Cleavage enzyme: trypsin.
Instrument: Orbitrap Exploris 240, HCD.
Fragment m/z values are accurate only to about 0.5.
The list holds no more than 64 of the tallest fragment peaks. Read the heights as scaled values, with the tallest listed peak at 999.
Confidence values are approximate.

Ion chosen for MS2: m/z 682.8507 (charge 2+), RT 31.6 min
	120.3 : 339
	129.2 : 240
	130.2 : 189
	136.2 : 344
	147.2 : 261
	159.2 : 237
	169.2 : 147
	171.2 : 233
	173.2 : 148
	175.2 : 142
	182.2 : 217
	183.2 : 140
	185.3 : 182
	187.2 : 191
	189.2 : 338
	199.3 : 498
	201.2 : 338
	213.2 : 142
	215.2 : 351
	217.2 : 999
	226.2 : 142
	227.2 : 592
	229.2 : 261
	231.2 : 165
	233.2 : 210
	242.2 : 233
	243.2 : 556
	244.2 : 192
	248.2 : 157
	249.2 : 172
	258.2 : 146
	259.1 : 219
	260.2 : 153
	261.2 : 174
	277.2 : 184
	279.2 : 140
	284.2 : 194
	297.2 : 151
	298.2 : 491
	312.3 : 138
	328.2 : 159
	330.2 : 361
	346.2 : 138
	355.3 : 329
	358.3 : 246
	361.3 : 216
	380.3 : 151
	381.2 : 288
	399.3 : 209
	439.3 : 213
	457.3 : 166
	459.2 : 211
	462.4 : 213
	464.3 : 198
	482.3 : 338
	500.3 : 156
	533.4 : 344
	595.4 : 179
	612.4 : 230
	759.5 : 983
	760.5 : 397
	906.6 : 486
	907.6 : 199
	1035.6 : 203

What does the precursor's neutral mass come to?
Using (m/z − 1.00728) × 2, the mass is 1363.687 Da.

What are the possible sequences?
TDIEFPEATTIK [confident, 99%]

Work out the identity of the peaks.
147.2 [y1]; 260.2 [y2]; 361.3 [y3]; 462.4 [y4]; 533.4 [y5]; 759.5 [y7]; 380.3 [y7^2+]; 906.6 [y8]; 1035.6 [y9]; 217.2 [b2]; 330.2 [b3]; 459.2 [b4]; 129.2 [y1-H2O]; 242.2 [y2-H2O]; 243.2 [y2-NH3]; 312.3 [b3-H2O]; 189.2 [a2]; 120.3 [imm F]; 760.5 [y7 13C]; 907.6 [y8 13C]